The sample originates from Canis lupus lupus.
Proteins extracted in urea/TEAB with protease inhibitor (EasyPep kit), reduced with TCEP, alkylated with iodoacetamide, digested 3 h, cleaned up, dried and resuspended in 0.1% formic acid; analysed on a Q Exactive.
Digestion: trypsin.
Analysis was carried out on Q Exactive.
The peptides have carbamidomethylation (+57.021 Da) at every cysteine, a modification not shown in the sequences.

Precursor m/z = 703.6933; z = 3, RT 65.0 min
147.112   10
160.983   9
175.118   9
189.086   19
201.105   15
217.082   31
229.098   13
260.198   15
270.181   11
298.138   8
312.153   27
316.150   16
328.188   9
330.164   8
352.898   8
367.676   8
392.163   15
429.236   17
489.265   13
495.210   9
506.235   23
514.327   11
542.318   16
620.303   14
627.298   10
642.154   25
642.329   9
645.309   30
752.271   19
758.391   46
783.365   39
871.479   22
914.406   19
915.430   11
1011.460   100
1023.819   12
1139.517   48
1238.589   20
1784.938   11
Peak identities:
| m/z | ion |
|---|---|
| 147.11 | y1 |
| 260.20 | y2 |
| 489.27 | y4 |
| 620.30 | y5 |
| 783.37 | y6 |
| 914.41 | y7 |
| 1011.46 | y8 |
| 506.24 | y8^2 |
| 1139.52 | y10 |
| 1238.59 | y11 |
| 217.08 | b2 |
| 330.16 | b3 |
| 645.31 | b6 |
| 758.39 | b7 |
| 871.48 | b8 |
| 312.15 | b3-H2O |
| 627.30 | b6-H2O |
| 189.09 | a2 |
| 201.11 | int. PM-CO |
| 229.10 | int. PM |
| 270.18 | int. LVG |
| 298.14 | int. TDV-H2O |
| 316.15 | int. TDV |
| 328.19 | int. DVL |
| 392.16 | int. PMY |
| 429.24 | int. ITDV |
| 752.27 | int. PMYMND |
ID: DTITDVLLVGAPMYMNDLK (confident, 99%)
Modifications: none
Chemical formula: C93H153N21O30S2
Error: +2.2 ppm
Bond coverage: 13 of 18
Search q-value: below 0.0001
Residues whose order the peaks leave open: D1-T2, T4-V6, G10-A11, N16-D17